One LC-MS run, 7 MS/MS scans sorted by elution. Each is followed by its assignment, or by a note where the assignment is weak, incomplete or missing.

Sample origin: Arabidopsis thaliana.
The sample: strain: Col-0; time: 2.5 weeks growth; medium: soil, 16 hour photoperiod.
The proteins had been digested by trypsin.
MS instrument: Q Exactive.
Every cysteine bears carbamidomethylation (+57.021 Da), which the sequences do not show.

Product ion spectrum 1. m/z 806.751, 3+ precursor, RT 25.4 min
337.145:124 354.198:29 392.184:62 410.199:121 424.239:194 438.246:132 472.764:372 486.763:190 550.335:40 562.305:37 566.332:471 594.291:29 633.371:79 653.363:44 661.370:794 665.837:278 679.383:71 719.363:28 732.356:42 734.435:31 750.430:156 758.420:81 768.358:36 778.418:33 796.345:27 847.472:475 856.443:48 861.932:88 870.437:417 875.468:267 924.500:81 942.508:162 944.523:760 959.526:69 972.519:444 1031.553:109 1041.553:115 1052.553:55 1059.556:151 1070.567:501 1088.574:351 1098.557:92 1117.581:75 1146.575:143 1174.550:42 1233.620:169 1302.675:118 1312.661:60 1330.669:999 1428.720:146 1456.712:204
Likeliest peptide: EPQKPVPPSQPSSS(fo)PPPSPPPQK (30%) or EPQKPVPPSQPSS(fo)SPPPSPPPQK (10%) or other (60%)
What each peak is for the first candidate:
y13 1330.669
b6-H2O 661.370
y9 944.523
b10-H2O 1070.567
y8 847.472
y5 566.332
y17²⁺ 870.437
y9²⁺ 472.764
b10 1088.574
y13²⁺ 665.837
b14-H2O 1456.712
y8²⁺ 424.239
y12 1233.620
b9-H2O 942.508
y10 1059.556
y11 1146.575
y10-H2O 1041.553
y17-NH3²⁺ 861.932
b7-H2O 758.420
b6 679.383
y13-H2O 1312.661
y6 653.363
int PQKPV 550.335
b5-H2O 562.305
int PPSQPS 594.291

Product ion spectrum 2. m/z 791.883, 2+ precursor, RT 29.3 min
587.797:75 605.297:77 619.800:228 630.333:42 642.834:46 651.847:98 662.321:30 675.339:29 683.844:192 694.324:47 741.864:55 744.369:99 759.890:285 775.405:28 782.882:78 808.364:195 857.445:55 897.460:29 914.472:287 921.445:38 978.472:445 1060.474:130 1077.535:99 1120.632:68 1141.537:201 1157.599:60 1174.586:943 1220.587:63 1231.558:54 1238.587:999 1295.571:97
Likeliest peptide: TDKP(ox)FGINGSM(ox)DLR (40%) or other (60%)
What each peak is:
y11 1238.587
y11-CH4SO 1174.586
y9 978.472
y9-CH4SO 914.472
prec-CH4SO²⁺ 759.890
y11²⁺ 619.800
y7 808.364
y12²⁺ 683.844
y7-CH4SO 744.369
y12-CH4SO²⁺ 651.847
b12 1295.571
prec-H2O²⁺ 782.882
b5 605.297
y11-CH4SO²⁺ 587.797
y11-H2O 1220.587
y6 694.324
y8 921.445
b6 662.321
y12-NH3²⁺ 675.339
b7 775.405

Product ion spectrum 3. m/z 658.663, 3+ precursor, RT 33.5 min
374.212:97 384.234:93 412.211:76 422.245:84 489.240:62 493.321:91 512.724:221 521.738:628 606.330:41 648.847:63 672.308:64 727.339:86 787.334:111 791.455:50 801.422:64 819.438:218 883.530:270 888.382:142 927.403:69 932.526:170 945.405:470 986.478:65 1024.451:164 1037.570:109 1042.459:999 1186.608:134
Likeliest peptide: VGGPPLPSGGLPGTDNS(-h2o)DQAR (20%) or VGGPPLPSGGLPGTDNSD(-h2o)QAR (10%) or VGGPPLPSGGLPGTD(-h2o)NSDQAR (5%) or other (65%)
What each peak is for the first candidate:
y10 1042.459
y10²⁺ 521.738
y9 945.405
y10-H2O²⁺ 512.724
b10 819.438
b11 932.526
y10-H2O 1024.451
y8 888.382
y7 787.334
y3 374.212
y15²⁺ 727.339
y9-H2O 927.403
y6 672.308
b10-H2O 801.422
y4 489.240

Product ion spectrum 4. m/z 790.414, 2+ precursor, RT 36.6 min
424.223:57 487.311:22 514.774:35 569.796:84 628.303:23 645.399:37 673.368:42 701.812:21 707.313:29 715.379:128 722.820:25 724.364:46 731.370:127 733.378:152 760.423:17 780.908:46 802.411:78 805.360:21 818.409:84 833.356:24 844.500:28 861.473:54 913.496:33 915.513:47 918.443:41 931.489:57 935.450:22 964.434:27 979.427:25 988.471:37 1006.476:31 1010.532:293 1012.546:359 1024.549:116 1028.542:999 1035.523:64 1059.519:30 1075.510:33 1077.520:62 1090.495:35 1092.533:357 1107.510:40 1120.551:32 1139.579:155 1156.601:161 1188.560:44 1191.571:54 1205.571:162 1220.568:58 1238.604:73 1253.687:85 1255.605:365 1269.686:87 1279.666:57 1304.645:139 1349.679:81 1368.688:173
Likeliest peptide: FYIQPLSP(ox)TEAAAR (35%) or other (65%)
What each peak is:
y10 1028.542
y10-H2O 1010.532
y11 1156.601
y11-NH3 1139.579
y7 731.370
y12 1269.686
y11-H2O²⁺ 569.796
y8 818.409
y9 931.489
b3 424.223
y10²⁺ 514.774

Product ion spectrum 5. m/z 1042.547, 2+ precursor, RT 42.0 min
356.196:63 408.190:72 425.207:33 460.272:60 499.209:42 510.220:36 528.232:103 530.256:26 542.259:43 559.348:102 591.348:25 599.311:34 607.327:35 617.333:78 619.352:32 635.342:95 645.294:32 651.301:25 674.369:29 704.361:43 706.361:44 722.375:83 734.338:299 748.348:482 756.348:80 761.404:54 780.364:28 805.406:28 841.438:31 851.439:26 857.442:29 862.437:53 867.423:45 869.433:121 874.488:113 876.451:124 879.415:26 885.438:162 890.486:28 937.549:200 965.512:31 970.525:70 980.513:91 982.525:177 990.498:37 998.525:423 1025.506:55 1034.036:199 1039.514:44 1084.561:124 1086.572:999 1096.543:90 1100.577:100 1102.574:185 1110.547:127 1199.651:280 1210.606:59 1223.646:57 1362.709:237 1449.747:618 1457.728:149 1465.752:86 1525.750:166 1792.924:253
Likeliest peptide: no peptide assigned

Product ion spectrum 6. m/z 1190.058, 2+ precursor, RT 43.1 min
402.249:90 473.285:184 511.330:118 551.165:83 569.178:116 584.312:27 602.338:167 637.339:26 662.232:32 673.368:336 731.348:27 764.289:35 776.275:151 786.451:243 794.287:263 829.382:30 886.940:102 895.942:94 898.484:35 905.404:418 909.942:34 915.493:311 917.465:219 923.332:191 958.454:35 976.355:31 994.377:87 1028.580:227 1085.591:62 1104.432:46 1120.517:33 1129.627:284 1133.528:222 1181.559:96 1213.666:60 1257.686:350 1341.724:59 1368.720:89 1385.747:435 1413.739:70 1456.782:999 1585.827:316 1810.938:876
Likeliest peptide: NSDIDPQEAQQTLEIAEANLR and an aluminium ion in place of three protons (+23.958 Da), position not fixed by the fragments (90%)
Protein match: ATP synthase epsilon chain, chloroplastic (atpE, P09468)
What each peak is:
y13 1456.782
y16 1810.938
y12 1385.747
y11 1257.686
y6 673.368
y14 1585.827
y8 915.493
y10 1129.627
b7 794.287
y7 786.451
y9 1028.580
b8 923.332
y4 473.285
b5 569.178
y3 402.249
y12-NH3 1368.720
b9 994.377
b5-H2O 551.165
b10-H2O 1104.432
b9-H2O 976.355
y5-H2O 584.312

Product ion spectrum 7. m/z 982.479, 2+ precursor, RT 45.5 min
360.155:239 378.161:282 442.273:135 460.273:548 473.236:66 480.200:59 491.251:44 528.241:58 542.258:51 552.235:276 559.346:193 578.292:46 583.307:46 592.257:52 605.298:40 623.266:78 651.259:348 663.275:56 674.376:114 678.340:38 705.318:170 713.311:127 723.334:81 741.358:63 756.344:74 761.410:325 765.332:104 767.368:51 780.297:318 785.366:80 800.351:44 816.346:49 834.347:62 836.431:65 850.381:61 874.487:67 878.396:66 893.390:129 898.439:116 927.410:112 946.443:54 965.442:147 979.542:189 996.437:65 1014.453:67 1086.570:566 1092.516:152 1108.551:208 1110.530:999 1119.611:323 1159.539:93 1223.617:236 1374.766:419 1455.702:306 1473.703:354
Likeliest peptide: FETLSYLPDLSDVELAK, carrying an aluminium ion in place of three protons (+23.958 Da) at an undetermined site (90%)
What each peak is:
y10 1110.530
y4 460.273
y13 1473.703
int PD(al)LSDV 651.259
y7 761.410
y13-H2O 1455.702
b3 378.161
b3-H2O 360.155
y11 1223.617
y5 559.346
y10-H2O 1092.516
y4-H2O 442.273
y6 674.376
b6-H2O 723.334
y8 874.487
b4-H2O 473.236
b7-H2O 836.431
y9-NH3 996.437
b6 741.358
b5 578.292
b4 491.251